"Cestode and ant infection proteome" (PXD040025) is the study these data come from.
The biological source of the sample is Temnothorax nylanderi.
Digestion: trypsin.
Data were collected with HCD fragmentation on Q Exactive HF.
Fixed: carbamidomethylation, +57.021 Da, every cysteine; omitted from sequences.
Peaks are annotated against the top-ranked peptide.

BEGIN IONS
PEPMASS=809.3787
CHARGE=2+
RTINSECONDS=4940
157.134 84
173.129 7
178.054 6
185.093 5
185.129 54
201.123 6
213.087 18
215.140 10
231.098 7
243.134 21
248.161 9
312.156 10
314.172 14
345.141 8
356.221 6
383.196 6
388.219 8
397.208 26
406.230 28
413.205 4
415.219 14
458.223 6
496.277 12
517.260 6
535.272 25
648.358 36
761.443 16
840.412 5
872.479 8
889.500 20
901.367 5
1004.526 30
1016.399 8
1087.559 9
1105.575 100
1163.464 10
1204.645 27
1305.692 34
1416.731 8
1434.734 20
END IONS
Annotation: 901.367 = y7+, 1016.399 = y8+ +N[Deamidated], 1163.464 = y9+ +F, 243.134 = b2+ +EL, 356.221 = b3+ +L, 215.140 = a2+
Proposed peptide: ELLVFN[Deamidated]SYCEQSK
How sure: moderate
Close rivals: n/a
Observed mass: 1616.743 Da